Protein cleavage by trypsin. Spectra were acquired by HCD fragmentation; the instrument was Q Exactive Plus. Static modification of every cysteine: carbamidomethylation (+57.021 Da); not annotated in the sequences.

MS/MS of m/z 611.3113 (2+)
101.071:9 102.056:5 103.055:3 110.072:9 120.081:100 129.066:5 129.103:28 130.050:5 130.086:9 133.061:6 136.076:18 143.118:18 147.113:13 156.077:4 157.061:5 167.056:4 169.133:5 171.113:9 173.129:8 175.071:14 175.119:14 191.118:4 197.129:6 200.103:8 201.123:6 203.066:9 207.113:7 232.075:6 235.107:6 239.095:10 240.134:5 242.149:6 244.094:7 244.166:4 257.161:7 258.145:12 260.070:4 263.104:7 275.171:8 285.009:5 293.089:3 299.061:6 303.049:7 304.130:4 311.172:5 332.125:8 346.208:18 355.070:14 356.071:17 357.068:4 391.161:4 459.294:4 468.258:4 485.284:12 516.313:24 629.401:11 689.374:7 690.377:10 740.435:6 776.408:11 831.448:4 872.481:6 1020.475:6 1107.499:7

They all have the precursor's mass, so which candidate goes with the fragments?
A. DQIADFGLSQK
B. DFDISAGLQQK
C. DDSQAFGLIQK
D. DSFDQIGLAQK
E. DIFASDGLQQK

Selected: D, DSFDQIGLAQK.

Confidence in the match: almost certain, 99%
Identified fragments: {"101.071": "immonium Q", "120.081": "immonium F", "129.103": "y1-H2O", "130.086": "y1-NH3", "147.113": "y1", "175.071": "a2", "203.066": "b2", "242.149": "GLA internal", "257.161": "y2-H2O", "258.145": "y2-NH3", "275.171": "y2", "332.125": "b3-H2O", "346.208": "y3", "391.161": "FDQ internal", "459.294": "y4", "516.313": "y5", "629.401": "y6", "740.435": "y7-NH3", "872.481": "y8"}